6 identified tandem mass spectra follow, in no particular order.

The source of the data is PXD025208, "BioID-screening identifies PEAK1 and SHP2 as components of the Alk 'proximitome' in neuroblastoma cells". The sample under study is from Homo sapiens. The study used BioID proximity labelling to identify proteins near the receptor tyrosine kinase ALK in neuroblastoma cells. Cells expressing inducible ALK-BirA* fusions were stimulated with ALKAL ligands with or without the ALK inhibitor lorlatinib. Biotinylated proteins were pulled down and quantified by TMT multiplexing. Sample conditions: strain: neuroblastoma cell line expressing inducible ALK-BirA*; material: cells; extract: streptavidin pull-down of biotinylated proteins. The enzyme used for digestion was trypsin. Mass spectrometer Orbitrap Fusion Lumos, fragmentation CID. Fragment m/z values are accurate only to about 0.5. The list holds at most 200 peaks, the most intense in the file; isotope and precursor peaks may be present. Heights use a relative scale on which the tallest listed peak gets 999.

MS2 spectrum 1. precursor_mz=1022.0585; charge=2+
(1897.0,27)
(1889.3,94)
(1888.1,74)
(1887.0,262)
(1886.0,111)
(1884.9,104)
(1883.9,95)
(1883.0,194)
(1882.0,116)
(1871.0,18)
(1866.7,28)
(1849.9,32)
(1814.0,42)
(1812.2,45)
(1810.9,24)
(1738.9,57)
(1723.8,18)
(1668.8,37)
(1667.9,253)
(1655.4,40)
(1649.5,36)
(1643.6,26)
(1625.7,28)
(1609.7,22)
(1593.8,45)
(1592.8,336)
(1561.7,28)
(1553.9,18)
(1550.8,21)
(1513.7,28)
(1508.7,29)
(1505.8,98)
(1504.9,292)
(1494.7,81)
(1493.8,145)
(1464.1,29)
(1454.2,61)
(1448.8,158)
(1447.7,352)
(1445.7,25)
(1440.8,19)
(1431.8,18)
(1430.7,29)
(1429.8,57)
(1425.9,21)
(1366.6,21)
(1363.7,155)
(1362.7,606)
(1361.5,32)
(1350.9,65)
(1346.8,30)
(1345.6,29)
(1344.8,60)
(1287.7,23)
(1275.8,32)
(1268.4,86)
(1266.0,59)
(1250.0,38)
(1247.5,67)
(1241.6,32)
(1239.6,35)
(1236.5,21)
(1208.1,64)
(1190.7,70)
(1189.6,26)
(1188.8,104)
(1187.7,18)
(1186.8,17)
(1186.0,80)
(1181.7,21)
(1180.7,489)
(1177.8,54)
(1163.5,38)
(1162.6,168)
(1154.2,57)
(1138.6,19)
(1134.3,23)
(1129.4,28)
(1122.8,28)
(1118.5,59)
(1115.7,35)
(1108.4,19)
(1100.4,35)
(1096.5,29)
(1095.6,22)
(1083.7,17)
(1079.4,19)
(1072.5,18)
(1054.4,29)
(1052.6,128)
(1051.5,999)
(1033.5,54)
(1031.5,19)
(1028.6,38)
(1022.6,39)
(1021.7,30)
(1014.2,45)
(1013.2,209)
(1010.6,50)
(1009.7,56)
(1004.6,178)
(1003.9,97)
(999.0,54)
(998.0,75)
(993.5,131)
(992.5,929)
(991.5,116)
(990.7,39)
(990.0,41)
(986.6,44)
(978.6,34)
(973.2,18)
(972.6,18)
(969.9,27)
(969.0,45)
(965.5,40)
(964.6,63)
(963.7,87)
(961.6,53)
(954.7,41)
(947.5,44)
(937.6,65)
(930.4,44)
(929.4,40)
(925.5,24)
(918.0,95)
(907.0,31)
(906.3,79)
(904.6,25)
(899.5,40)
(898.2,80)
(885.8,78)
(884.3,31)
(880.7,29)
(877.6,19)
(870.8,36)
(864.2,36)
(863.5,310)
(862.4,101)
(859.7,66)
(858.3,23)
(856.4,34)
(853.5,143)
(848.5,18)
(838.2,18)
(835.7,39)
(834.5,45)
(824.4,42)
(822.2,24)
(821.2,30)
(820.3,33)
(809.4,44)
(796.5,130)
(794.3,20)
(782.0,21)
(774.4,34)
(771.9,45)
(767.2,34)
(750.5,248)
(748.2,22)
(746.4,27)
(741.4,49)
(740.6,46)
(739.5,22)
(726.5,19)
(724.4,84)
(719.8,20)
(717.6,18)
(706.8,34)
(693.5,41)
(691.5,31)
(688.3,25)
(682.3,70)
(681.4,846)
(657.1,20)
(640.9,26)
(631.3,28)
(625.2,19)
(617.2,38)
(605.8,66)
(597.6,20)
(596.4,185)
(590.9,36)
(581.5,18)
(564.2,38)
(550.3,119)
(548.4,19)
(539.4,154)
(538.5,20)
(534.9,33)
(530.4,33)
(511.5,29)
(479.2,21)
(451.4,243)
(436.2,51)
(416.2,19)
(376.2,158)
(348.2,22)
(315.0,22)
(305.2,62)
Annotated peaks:
348.2 → a(1)
376.2 → b(1)
451.4 → y(1)
539.4 → b(2)
550.3 → y(2)
596.4 → b(3)
681.4 → y(3)
682.3 → y(3) isotope
693.5 → b(4)
724.4 → y(11)++
750.5 → b(5)
796.5 → y(4)
853.5 → y(5)
863.5 → b(6)
937.6 → y(6)-NH3
954.7 → y(6)
992.5 → b(7)
993.5 → b(7) isotope
1013.2 → parent-H2O++
1033.5 → y(7)-H2O
1051.5 → y(7)
1052.6 → y(7) isotope
1162.6 → y(8)-H2O or a(9)
1180.7 → y(8)
1181.7 → y(8) isotope
1190.7 → b(9)
1344.8 → b(11)-H2O
1362.7 → b(11)
1363.7 → b(11) isotope
1429.8 → y(11)-H2O
1447.7 → y(11)
1448.8 → y(11) isotope
1493.8 → b(12)
1494.7 → b(12) isotope
1504.9 → y(12)
1505.8 → y(12) isotope
1592.8 → b(13)
1593.8 → b(13) isotope
1667.9 → y(13)
1668.8 → y(13) isotope
Assignment: [+304.2071]-AYGPGIEPTGN[+0.9840]MVK[+304.2071] (confidence 99%)
Mass error: +1.0 ppm
Bond coverage: 13 of 13
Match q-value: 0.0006

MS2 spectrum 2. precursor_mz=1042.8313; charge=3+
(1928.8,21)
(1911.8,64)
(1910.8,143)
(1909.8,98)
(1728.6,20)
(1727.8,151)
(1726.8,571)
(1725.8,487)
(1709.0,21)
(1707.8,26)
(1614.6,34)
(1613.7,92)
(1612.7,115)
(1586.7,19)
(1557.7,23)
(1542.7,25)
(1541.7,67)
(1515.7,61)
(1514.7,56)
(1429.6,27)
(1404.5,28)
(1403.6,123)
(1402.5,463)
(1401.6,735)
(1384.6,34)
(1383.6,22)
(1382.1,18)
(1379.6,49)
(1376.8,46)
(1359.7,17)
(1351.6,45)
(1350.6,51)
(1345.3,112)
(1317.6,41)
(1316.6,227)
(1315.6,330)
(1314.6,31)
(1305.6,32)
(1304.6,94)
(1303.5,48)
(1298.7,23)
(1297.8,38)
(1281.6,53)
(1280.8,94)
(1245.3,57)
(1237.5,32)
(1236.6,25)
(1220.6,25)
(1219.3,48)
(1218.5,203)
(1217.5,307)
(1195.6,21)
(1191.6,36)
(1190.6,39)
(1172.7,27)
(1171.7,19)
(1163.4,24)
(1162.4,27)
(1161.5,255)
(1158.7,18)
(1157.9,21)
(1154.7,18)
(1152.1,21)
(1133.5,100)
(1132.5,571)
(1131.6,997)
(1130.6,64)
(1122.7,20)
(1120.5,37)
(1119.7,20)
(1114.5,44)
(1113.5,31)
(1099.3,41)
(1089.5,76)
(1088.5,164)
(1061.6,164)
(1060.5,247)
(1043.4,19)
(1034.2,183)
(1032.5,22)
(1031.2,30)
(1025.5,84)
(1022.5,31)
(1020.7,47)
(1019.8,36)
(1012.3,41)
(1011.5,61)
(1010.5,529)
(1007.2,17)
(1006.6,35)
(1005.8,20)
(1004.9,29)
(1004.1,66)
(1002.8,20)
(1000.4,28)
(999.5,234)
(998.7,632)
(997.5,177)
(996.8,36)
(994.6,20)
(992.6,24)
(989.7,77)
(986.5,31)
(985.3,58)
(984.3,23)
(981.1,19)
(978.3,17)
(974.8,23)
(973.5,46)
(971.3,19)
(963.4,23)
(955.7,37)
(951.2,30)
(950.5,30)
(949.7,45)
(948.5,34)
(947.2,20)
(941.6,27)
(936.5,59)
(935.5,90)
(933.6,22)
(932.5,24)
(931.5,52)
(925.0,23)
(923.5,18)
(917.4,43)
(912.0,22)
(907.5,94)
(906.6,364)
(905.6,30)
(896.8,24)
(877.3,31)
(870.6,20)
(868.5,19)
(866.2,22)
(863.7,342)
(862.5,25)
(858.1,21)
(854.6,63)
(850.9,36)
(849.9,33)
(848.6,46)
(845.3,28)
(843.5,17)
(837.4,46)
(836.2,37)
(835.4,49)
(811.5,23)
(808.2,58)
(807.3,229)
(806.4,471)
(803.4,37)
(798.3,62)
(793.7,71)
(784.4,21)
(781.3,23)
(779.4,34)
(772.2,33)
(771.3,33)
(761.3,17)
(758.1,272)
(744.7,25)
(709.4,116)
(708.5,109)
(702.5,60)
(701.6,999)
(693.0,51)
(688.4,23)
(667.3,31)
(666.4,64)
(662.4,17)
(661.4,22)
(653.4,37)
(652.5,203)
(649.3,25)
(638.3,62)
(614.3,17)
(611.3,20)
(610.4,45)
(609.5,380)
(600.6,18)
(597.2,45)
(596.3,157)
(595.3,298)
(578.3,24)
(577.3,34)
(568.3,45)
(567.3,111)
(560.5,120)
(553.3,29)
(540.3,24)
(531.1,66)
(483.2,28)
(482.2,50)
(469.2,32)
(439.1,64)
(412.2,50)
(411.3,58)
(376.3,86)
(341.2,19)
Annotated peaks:
341.2 → y(3)-H3PO4
376.3 → b(1)
439.1 → y(3)
469.2 → y(5)-H3PO4
540.3 → y(6)-H3PO4
567.3 → y(5)
568.3 → y(5) isotope
609.5 → y(12)++
638.3 → y(6)
652.5 → y(14)-H3PO4++
688.4 → b(4)
701.6 → y(14)++
709.4 → y(7)
758.1 → y(15)++
803.4 → b(5)
806.4 → y(8)
807.3 → y(8) isotope
837.4 → y(9)-H3PO4
863.7 → b(14)++
906.6 → y(18)++
931.5 → b(6)
932.5 → b(6) isotope
935.5 → y(9)
936.5 → y(9) isotope
998.7 → y(20)++
1010.5 → parent-H3PO4+++
1022.5 → y(11)-H3PO4
1025.5 → y(21)-NH3++ or y(21)-H2O++
1034.2 → y(21)++
1060.5 → b(7)
1061.6 → b(7) isotope
1114.5 → b(8)-NH3
1120.5 → y(11)
1131.6 → b(8)
1132.5 → b(8) isotope
1161.5 → b(20)++
1217.5 → y(12)
1218.5 → y(12) isotope
1280.8 → b(23)++
1304.6 → y(13)
1305.6 → y(13) isotope
1315.6 → b(10)
1316.6 → b(10) isotope
1401.6 → y(14)
1402.5 → y(14) isotope
1514.7 → y(15)
1515.7 → y(15) isotope
1541.7 → b(12)
1542.7 → b(12) isotope
1612.7 → b(13)
1613.7 → b(13) isotope
1725.8 → b(14)
1726.8 → b(14) isotope
1909.8 → b(16)
1910.8 → b(16) isotope
Assignment: [+304.2071]-APSQDQEAPSPEALPSPGQEPAAGAS[+79.9663]PR (confidence 95%)
Mass error: +3.0 ppm
Bond coverage: 19 of 27
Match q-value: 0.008

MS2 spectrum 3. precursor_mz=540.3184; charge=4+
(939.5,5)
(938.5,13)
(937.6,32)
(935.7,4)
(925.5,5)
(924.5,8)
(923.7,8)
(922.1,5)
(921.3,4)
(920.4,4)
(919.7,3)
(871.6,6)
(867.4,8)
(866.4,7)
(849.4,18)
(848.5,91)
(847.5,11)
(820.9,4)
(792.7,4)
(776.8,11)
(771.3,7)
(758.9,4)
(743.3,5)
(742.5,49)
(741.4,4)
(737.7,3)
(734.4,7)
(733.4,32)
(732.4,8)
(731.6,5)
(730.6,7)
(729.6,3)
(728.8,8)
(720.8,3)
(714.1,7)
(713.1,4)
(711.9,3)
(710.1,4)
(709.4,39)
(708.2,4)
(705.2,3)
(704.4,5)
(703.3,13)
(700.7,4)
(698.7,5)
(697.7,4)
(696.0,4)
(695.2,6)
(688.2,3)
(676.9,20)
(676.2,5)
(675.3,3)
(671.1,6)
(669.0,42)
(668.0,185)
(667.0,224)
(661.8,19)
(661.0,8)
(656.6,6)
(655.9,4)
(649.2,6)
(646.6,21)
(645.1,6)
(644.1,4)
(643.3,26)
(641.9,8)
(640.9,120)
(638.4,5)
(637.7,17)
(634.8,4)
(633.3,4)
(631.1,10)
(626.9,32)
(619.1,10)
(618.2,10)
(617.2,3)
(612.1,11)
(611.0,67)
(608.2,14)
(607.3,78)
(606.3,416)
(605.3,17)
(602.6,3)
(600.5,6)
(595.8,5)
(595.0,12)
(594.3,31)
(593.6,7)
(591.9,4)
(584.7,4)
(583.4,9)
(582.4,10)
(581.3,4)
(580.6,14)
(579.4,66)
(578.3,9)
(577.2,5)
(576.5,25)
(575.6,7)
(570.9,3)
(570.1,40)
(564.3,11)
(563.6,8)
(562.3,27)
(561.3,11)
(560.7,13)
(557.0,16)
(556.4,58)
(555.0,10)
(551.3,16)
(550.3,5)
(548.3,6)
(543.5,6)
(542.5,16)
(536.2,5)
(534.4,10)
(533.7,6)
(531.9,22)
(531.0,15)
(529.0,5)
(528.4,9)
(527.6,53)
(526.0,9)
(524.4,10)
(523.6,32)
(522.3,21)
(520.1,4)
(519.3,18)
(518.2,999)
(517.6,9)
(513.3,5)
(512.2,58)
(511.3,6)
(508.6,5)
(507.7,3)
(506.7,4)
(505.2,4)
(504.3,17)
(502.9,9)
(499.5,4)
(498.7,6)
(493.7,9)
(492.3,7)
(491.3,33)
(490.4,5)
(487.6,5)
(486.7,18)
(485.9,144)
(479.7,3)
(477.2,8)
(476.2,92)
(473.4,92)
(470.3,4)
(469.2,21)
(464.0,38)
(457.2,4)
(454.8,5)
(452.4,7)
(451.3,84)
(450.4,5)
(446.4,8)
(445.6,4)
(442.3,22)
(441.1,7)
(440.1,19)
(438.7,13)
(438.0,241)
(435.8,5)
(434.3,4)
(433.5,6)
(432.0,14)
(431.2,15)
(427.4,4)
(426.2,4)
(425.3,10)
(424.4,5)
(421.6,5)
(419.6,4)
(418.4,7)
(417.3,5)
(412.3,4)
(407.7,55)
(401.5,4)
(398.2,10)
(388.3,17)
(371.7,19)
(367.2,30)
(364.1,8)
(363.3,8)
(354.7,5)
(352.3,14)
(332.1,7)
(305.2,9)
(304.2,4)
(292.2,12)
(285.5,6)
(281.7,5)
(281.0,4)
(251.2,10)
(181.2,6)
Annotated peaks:
442.3 → y(2)++
451.3 → y(1)
452.4 → y(1) isotope
469.2 → b(6)++
473.4 → b(2)-H2O
485.9 → y(7)+++ or y(3)++
491.3 → b(2)
492.3 → b(2) isotope
518.2 → y(8)+++
594.3 → b(8)++
606.3 → b(3)
607.3 → b(3) isotope
611.0 → y(5)++
646.6 → y(6)++
848.5 → b(5)-H2O
849.4 → b(5)-H2O isotope
937.6 → b(6)
938.5 → b(6) isotope
Assignment: [+304.2071]-ADDPYAHLSK[+304.2071]K[+304.2071] isolated at M+1 (confidence 99%)
Bond coverage: 7 of 10
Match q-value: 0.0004

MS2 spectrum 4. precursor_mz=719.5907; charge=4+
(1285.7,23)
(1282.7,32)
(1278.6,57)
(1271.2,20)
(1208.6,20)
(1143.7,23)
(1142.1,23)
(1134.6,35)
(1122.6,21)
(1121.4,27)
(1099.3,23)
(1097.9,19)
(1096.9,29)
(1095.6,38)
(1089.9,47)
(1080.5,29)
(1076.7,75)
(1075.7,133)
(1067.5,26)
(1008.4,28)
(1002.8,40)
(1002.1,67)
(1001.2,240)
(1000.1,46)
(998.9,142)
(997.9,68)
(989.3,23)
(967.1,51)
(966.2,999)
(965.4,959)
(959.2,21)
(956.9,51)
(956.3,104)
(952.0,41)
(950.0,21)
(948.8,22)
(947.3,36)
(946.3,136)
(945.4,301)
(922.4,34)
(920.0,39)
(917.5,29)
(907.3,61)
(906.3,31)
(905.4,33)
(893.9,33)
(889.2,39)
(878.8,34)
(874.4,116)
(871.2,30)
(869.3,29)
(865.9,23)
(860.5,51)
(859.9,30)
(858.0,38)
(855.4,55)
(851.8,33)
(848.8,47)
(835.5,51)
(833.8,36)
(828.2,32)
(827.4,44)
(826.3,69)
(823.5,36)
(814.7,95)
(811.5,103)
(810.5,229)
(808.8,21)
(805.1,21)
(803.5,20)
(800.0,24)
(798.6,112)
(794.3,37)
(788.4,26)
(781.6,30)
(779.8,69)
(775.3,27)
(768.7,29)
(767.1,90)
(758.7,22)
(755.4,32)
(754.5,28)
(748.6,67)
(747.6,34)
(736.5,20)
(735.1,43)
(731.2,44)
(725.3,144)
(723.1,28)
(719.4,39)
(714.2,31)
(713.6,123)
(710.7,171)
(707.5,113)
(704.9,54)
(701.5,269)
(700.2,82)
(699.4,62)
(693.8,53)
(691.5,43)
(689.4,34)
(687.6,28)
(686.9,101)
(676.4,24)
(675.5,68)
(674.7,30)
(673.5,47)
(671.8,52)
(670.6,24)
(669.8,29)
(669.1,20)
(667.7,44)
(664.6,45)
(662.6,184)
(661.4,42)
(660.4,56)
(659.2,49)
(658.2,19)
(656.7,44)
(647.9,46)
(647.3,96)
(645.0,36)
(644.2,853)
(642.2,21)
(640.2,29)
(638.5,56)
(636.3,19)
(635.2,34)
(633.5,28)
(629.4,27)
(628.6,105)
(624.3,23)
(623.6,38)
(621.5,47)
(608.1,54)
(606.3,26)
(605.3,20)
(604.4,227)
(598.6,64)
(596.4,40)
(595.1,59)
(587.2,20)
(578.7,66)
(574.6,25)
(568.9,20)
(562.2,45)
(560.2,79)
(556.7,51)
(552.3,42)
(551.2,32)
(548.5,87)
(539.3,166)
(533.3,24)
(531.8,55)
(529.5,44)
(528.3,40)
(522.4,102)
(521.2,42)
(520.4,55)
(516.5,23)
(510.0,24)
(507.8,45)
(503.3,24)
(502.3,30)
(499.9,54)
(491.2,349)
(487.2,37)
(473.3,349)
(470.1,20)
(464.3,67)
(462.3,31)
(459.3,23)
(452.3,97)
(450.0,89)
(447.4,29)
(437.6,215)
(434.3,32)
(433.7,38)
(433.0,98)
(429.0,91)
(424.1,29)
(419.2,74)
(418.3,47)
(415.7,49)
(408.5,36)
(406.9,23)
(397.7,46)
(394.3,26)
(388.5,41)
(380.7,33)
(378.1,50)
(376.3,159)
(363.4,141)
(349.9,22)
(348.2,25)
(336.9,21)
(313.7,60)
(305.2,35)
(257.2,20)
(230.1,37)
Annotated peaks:
376.3 → y(4)
452.3 → b(1)
473.3 → b(6)++
539.3 → b(2)
596.4 → b(3)
644.2 → y(20)+++
725.3 → b(4)
767.1 → y(16)++
810.5 → y(17)++
835.5 → y(9)
874.4 → b(5)
945.4 → b(6)
946.3 → b(6) isotope
965.4 → y(20)++
1001.2 → y(21)++
1075.7 → y(22)++
Assignment: [+304.2071]-M[+15.9949]SGEC[+45.9877]APNVSVSVSTSHTTISGGGSR isolated at M+1 (confidence 99%)
Bond coverage: 10 of 25
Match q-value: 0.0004

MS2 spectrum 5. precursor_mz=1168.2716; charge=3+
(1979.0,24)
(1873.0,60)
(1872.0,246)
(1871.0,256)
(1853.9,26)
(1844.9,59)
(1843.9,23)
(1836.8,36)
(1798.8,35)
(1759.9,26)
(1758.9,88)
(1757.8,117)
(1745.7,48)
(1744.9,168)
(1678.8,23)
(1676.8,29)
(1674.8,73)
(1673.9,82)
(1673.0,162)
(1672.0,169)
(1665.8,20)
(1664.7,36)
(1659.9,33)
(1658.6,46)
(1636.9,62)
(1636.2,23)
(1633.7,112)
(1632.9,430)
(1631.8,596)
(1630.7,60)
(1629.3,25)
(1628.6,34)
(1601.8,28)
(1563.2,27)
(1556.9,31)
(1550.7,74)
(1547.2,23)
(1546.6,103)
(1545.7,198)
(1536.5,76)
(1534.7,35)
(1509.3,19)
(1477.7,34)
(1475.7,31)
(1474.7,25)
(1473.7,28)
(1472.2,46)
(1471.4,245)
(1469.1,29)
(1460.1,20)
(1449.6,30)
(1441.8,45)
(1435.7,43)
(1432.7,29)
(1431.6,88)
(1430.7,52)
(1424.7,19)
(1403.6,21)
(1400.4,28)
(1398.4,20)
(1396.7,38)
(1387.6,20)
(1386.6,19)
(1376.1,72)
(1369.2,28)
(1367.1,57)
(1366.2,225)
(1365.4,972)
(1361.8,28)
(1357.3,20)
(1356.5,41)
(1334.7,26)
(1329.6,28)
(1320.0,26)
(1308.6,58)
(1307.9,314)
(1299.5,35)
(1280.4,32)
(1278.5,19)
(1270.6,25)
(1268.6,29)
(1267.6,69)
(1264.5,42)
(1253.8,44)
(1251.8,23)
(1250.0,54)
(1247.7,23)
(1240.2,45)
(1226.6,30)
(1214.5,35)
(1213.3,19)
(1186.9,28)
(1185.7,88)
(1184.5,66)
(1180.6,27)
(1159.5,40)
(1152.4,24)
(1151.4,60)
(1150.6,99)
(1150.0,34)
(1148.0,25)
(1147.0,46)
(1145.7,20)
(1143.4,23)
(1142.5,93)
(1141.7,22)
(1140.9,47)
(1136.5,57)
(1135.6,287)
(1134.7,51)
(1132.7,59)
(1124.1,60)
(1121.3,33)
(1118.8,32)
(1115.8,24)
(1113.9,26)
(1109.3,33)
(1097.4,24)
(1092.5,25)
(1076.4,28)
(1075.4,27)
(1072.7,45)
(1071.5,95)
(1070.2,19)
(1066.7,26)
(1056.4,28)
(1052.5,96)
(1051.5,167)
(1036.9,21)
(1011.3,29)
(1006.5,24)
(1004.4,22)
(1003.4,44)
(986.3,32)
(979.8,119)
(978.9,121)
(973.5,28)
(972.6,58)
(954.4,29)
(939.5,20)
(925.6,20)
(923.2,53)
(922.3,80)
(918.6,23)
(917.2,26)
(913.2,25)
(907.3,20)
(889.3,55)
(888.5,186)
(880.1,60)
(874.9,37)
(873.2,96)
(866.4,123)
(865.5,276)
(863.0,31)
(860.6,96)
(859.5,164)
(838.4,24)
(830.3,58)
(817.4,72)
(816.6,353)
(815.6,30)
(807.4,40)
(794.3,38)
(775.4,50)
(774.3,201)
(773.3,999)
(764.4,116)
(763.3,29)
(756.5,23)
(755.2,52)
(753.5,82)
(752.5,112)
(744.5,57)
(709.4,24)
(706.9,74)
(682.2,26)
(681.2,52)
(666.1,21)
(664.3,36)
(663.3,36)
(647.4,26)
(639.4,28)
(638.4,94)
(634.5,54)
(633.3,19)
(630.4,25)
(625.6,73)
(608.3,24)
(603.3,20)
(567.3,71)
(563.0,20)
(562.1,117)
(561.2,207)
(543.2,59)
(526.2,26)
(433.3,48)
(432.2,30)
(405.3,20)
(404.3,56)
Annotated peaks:
404.3 → b(1)
405.3 → b(1) isotope
432.2 → y(4)
543.2 → y(5)-H2O
561.2 → y(5)
567.3 → b(2)
638.4 → b(3)
639.4 → b(3) isotope
752.5 → b(4)
773.3 → y(7)
774.3 → y(7) isotope
816.6 → y(12)++
865.5 → b(5)
866.4 → b(5) isotope
873.2 → y(13)++
888.5 → y(8)
889.3 → y(8) isotope
922.3 → y(14)++ or b(6)
978.9 → y(15)++
1003.4 → y(9)
1004.4 → y(9) isotope
1051.5 → b(7)
1052.5 → b(7) isotope
1267.6 → b(9)
1268.6 → b(9) isotope
1307.9 → b(18)++
1365.4 → b(19)++
1430.7 → b(10)
1435.7 → y(10)
1471.4 → b(21)++
1545.7 → b(11)
1546.6 → b(11) isotope
1631.8 → y(12)
1632.9 → y(12) isotope
1744.9 → y(13)
1745.7 → y(13) isotope
1757.8 → b(13)
1758.9 → b(13) isotope
1843.9 → y(14)
1871.0 → b(14)
1872.0 → b(14) isotope
Assignment: [+304.2071]-VYANIGEDTYDIVIPVK[+304.2071]DDPDEGEAR isolated at M+1 (confidence 99%)
Bond coverage: 18 of 25
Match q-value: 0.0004

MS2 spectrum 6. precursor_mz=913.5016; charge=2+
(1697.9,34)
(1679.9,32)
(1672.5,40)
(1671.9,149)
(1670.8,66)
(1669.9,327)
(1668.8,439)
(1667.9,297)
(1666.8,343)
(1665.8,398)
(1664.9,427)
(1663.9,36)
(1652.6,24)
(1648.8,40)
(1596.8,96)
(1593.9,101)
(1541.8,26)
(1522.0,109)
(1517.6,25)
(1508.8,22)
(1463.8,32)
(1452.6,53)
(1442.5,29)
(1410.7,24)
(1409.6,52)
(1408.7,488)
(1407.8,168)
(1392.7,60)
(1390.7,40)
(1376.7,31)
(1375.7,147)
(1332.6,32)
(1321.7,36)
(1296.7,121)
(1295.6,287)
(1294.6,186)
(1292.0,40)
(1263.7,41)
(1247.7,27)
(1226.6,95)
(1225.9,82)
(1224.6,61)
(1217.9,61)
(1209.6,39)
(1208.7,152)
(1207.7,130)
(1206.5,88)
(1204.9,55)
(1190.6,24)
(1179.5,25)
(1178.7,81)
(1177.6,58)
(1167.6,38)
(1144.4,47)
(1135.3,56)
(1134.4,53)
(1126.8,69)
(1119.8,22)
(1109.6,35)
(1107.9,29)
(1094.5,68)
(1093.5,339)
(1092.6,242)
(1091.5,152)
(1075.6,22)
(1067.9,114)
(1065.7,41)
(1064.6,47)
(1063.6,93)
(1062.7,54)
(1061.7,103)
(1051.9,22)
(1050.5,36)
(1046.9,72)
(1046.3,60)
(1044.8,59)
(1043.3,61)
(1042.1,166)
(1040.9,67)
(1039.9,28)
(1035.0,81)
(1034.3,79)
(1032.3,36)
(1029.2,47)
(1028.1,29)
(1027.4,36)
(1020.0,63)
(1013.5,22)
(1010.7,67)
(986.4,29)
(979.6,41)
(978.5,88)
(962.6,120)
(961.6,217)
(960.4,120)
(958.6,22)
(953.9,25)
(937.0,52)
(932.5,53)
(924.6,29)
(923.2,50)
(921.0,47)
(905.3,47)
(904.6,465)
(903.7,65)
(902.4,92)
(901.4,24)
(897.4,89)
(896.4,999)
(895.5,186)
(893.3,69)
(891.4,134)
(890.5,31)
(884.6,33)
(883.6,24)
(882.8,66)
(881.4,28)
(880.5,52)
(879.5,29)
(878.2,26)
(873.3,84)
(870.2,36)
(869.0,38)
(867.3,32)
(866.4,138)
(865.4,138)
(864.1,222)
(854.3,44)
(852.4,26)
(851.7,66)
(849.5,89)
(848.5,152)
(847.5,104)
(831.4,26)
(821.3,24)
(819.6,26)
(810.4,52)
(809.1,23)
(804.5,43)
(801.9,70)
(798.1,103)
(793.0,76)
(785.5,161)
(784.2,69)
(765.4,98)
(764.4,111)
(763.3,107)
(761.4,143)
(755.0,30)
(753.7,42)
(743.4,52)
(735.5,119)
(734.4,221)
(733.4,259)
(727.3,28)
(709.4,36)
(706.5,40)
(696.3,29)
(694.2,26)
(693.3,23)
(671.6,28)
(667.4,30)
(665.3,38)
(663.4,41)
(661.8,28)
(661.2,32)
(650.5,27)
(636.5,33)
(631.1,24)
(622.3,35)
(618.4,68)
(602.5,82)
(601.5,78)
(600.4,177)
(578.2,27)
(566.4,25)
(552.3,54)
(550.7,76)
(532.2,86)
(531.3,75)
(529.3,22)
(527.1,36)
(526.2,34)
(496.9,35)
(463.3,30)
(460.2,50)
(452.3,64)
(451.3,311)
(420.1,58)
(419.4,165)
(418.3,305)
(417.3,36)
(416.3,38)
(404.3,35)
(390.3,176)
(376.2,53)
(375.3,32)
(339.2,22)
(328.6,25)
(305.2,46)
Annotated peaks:
390.3 → a(1)
418.3 → b(1)
451.3 → y(1)
452.3 → y(1) isotope
531.3 → b(2)
600.4 → b(3)-H2O or y(2)
618.4 → b(3)
733.4 → b(4)
763.3 → y(3)
847.5 → b(5)
960.4 → y(5)-NH3 or b(6)
1061.7 → b(7)
1062.7 → b(7) isotope
1091.5 → y(6)
1206.5 → y(7)
1207.7 → b(8)-NH3
1224.6 → b(8)
Assignment: [+304.2071]-IISDNLTYC[+45.9877]K[+304.2071] isolated at M+2 (confidence 85%); [+304.2071]-IISDN[+0.9840]LTYC[+45.9877]K[+304.2071] isolated at M+1 (confidence 5%)
Bond coverage: 8 of 9
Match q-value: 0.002